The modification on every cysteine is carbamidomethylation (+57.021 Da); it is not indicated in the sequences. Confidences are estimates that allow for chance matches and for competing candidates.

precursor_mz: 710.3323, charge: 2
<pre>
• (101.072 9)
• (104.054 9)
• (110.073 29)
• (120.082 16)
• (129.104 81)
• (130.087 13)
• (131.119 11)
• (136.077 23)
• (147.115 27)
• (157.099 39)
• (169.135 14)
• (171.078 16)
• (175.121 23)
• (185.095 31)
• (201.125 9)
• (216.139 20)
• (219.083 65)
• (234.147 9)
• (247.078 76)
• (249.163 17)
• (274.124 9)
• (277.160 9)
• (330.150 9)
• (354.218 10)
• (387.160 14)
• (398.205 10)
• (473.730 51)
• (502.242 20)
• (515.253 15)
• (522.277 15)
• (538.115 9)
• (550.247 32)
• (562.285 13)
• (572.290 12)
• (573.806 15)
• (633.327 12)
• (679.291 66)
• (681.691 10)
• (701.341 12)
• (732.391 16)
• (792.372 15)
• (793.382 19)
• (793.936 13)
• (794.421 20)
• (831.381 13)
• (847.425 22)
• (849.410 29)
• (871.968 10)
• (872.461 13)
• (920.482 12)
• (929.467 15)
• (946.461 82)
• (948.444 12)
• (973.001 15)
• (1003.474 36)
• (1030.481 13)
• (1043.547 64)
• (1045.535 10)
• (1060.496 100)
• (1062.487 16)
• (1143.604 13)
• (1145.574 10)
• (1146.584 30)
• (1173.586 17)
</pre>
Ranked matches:
#1 DMLGGPGIESQCR: secure
Modifications: only the fixed ones
Theoretical neutral mass: 1418.6282 Da
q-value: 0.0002
Species: Homo sapiens
Observed mass: 1418.650 Da
Fragment matches:
<pre>
• (101.072 9) = imm. Q
• (104.054 9) = imm. M
• (110.073 29) = ?
• (120.082 16) = ?
• (129.104 81) = ?
• (130.087 13) = ?
• (131.119 11) = ?
• (136.077 23) = ?
• (147.115 27) = ?
• (157.099 39) = ?
• (169.135 14) = ?
• (171.078 16) = ?
• (175.121 23) = y1
• (185.095 31) = ?
• (201.125 9) = ?
• (216.139 20) = ?
• (219.083 65) = a2
• (234.147 9) = ?
• (247.078 76) = b2
• (249.163 17) = ?
• (274.124 9) = ?
• (277.160 9) = ?
• (330.150 9) = ?
• (354.218 10) = ?
• (387.160 14) = ?
• (398.205 10) = ?
• (473.730 51) = y8²⁺
• (502.242 20) = y9²⁺
• (515.253 15) = ?
• (522.277 15) = ?
• (538.115 9) = ?
• (550.247 32) = y4
• (562.285 13) = ?
• (572.290 12) = ?
• (573.806 15) = ?
• (633.327 12) = ?
• (679.291 66) = y5
• (681.691 10) = ?
• (701.341 12) = ?
• (732.391 16) = ?
• (792.372 15) = y6
• (793.382 19) = ?
• (793.936 13) = ?
• (794.421 20) = ?
• (831.381 13) = y7-H2O
• (847.425 22) = ?
• (849.410 29) = ?
• (871.968 10) = ?
• (872.461 13) = ?
• (920.482 12) = ?
• (929.467 15) = ?
• (946.461 82) = y8
• (948.444 12) = ?
• (973.001 15) = ?
• (1003.474 36) = y9
• (1030.481 13) = ?
• (1043.547 64) = ?
• (1045.535 10) = ?
• (1060.496 100) = y10
• (1062.487 16) = ?
• (1143.604 13) = ?
• (1145.574 10) = ?
• (1146.584 30) = ?
• (1173.586 17) = y11
</pre>

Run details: The sample was taken from Homo sapiens. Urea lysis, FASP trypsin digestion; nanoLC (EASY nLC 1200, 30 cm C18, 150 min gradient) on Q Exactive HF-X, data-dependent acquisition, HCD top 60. Recorded for this sample: strain: HK-2; material: cells. The digest was prepared with trypsin. Frag. method: HCD.